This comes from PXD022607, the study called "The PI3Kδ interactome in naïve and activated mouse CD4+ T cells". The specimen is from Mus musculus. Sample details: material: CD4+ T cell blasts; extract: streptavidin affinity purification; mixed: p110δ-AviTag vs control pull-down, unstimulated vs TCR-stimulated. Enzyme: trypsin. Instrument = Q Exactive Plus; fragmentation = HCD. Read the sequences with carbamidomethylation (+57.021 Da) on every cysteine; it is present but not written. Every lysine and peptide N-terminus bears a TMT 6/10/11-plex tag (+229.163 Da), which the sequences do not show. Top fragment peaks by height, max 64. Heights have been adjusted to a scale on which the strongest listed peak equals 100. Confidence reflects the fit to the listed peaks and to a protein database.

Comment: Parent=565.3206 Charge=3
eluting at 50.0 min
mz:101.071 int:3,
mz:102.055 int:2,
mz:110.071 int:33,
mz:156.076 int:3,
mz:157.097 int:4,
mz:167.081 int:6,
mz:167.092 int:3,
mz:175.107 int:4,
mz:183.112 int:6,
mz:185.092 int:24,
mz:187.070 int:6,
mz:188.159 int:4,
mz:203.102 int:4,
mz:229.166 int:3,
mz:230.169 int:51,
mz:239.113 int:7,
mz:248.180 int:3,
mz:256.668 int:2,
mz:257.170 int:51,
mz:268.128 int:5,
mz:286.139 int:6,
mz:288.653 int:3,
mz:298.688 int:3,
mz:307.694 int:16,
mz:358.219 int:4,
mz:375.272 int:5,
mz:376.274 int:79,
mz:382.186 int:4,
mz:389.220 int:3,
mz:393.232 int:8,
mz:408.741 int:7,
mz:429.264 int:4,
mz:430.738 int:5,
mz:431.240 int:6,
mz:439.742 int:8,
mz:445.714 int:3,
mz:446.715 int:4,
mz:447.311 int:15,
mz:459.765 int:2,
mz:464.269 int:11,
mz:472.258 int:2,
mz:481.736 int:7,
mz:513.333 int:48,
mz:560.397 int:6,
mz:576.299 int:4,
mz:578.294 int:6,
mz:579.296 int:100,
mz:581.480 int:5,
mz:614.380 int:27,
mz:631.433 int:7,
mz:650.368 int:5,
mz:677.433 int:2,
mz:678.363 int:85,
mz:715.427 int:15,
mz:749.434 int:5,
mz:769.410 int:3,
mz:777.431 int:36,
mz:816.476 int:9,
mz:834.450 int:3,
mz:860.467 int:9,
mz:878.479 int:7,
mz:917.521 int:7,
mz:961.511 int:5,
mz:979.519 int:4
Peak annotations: 579.30 (b3), 678.36 (b4), 376.27 (y1), 230.17 (tag ion), 257.17 (y2 2+), 513.33 (y2), 777.43 (b5), 110.07 (Imm-H), 614.38 (y3), 185.09 (int TT-H2O), 307.69 (y3 2+), 715.43 (y4), 464.27 (b2), 816.48 (y5), 860.47 (b6-H2O), 393.23 (b1), 878.48 (b6), 239.11 (int TH), 917.52 (y6), 408.74 (y5 2+), 286.14 (int ADV), 187.07 (int AD), 749.43 (a5), 650.37 (a4), 961.51 (b7-H2O), 175.11 (int TT-CO), 203.10 (int TT), 979.52 (b7), 358.22 (y4 2+), 298.69 (y3-H2O 2+)
Sequences that fit:
1. YADVVTTTTHK (confidence 99%)
Mods: only the fixed ones; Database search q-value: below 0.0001; Organism: Mus musculus